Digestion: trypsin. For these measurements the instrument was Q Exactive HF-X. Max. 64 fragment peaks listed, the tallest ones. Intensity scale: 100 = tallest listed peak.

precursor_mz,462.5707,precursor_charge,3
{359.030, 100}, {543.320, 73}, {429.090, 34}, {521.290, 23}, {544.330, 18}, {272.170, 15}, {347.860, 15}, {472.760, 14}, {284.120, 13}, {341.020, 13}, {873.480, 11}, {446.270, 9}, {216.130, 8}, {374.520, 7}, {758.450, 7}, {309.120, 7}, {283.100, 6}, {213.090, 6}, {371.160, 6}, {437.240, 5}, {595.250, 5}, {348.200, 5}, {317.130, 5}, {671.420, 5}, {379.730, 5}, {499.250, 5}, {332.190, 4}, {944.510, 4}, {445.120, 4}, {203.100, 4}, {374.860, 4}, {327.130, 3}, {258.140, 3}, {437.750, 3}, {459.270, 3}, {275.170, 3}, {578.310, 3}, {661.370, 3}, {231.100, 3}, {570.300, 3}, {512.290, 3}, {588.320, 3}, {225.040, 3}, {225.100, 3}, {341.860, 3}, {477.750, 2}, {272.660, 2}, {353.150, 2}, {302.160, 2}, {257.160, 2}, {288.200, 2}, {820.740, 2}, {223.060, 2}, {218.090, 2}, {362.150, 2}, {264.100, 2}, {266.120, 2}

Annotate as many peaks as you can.
m/z 543.320: y5
m/z 521.290: y10++
m/z 272.170: y5++
m/z 347.860: y10+++
m/z 472.760: y9++
m/z 873.480: y8
m/z 446.270: y4
m/z 758.450: y7
m/z 213.090: b2-H2O
m/z 437.240: y8++
m/z 671.420: y6
m/z 379.730: y7++
m/z 499.250: int PADSK
m/z 944.510: y9
m/z 203.100: a2
m/z 327.130: b3-H2O
m/z 578.310: y11++
m/z 231.100: b2
m/z 512.290: y10-H2O++
m/z 288.200: y2

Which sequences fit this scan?
#1 ETNPADSKPGTIR | secure, 99%